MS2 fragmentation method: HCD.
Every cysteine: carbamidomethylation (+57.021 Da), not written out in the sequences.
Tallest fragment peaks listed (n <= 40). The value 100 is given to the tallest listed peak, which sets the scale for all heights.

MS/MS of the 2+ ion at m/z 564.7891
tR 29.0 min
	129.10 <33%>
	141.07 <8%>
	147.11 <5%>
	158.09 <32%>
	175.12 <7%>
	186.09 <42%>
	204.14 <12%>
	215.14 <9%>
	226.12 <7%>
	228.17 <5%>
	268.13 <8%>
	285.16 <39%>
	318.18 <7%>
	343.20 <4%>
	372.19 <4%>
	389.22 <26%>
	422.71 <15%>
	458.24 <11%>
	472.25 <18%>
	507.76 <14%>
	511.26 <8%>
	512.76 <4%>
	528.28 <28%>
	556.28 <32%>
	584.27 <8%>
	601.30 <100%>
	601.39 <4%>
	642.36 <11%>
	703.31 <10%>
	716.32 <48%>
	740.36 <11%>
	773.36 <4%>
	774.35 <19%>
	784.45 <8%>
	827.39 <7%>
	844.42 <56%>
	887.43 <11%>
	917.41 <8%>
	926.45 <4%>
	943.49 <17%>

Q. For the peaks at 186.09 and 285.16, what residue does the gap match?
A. The gap is 99.07, which matches valine (V), residue mass 99.07.

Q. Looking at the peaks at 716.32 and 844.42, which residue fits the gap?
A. The match is lysine (K): gap 128.10, residue mass 128.09.

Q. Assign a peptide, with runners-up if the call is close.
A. NAVKDPDANGK - 0.99

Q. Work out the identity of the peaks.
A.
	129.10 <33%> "y_1-H2O"
	141.07 <8%> "?"
	147.11 <5%> "y_1"
	158.09 <32%> "a_2"
	175.12 <7%> "?"
	186.09 <42%> "b_2"
	204.14 <12%> "y_2"
	215.14 <9%> "?"
	226.12 <7%> "?"
	228.17 <5%> "int(VK)"
	268.13 <8%> "b_3-NH3"
	285.16 <39%> "b_3"
	318.18 <7%> "y_3"
	343.20 <4%> "int(VKD)"
	372.19 <4%> "y_4-NH3"
	389.22 <26%> "y_4"
	422.71 <15%> "y_8^2"
	458.24 <11%> "?"
	472.25 <18%> "y_9^2"
	507.76 <14%> "y_10^2"
	511.26 <8%> "b_5-NH3"
	512.76 <4%> "?"
	528.28 <28%> "b_5"
	556.28 <32%> "precursor-NH3^2"
	584.27 <8%> "y_6-NH3"
	601.30 <100%> "y_6"
	601.39 <4%> "?"
	642.36 <11%> "?"
	703.31 <10%> "?"
	716.32 <48%> "y_7"
	740.36 <11%> "b_7"
	773.36 <4%> "?"
	774.35 <19%> "?"
	784.45 <8%> "?"
	827.39 <7%> "y_8-NH3"
	844.42 <56%> "y_8"
	887.43 <11%> "?"
	917.41 <8%> "?"
	926.45 <4%> "?"
	943.49 <17%> "y_9"

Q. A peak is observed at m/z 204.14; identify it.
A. Peak at m/z 204.14, assigned y_2: the last 2 residues (GK), charge 1+.

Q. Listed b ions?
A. b2, b3, b5 and b7.